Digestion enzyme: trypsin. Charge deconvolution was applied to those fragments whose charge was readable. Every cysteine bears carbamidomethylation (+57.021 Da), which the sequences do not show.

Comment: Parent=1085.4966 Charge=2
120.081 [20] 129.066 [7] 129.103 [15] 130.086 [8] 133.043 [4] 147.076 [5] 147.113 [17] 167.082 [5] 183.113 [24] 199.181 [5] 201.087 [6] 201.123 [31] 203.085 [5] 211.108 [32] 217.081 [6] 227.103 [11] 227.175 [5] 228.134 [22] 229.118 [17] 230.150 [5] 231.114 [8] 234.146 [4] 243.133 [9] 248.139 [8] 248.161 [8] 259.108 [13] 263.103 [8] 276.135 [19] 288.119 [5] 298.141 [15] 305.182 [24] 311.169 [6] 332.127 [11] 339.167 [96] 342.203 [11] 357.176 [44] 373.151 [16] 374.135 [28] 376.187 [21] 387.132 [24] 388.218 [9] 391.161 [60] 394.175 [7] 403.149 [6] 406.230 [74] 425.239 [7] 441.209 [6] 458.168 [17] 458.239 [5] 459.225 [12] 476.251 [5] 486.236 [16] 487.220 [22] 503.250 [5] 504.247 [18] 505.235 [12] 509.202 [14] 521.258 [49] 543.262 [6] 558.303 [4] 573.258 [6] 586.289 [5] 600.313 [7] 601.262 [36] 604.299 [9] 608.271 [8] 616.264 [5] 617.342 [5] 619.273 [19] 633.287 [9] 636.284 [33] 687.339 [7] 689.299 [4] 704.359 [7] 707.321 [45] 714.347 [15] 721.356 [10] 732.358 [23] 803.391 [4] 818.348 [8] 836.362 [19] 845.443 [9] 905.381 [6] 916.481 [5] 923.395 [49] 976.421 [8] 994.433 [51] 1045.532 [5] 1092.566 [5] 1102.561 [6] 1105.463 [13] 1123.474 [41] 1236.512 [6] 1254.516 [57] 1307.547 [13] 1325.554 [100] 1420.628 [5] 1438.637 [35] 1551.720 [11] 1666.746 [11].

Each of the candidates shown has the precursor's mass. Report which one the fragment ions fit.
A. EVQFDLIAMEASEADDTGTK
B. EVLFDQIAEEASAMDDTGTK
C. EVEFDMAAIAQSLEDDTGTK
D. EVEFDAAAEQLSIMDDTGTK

EVQFDLIAMEASEADDTGTK, choice A. Matches (b and y ions) = 23 for A, 16 for B, 8 for C and 8 for D.

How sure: 0.99
Marked peaks:
| m/z | ion |
|---|---|
| 147.113 | y1 |
| 248.161 | y2 |
| 305.182 | y3 |
| 406.230 | y4 |
| 521.258 | y5 |
| 636.284 | y6 |
| 707.321 | y7 |
| 836.362 | y8 |
| 923.395 | y9 |
| 994.433 | y10 |
| 1123.474 | y11 |
| 1254.516 | y12 |
| 1325.554 | y13 |
| 1438.637 | y14 |
| 1551.720 | y15 |
| 1666.746 | y16 |
| 229.118 | b2 |
| 357.176 | b3 |
| 504.247 | b4 |
| 619.273 | b5 |
| 732.358 | b6 |
| 845.443 | b7 |
| 916.481 | b8 |
| 129.103 | y1-18 |
| 130.086 | y1-17 |
| 230.150 | y2-18 |
| 388.218 | y4-18 |
| 503.250 | y5-18 |
| 818.348 | y8-18 |
| 905.381 | y9-18 |
| 976.421 | y10-18 |
| 1105.463 | y11-18 |
| 1236.512 | y12-18 |
| 1307.547 | y13-18 |
| 1420.628 | y14-18 |
| 211.108 | b2-18 |
| 339.167 | b3-18 |
| 486.236 | b4-18 |
| 487.220 | b4-17 |
| 601.262 | b5-18 |
| 714.347 | b6-18 |
| 201.123 | a2 |
| 476.251 | a4 |
| 704.359 | a6 |
| 199.181 | int(LI-28) |
| 201.087 | int(EA) |
| 203.085 | int(AM) |
| 217.081 | int(SE) |
| 227.175 | int(LI) |
| 228.134 | int(VQ) |
| 248.139 | int(QF-28) |
| 263.103 | int(FD) |
| 276.135 | int(QF) |
| 288.119 | int(EAS) |
| 332.127 | int(AME) |
| 342.203 | int(DLI) |
| 376.187 | int(FDL) |
| 391.161 | int(QFD) |
| 403.149 | int(SEAD) |
| 120.081 | immonium F |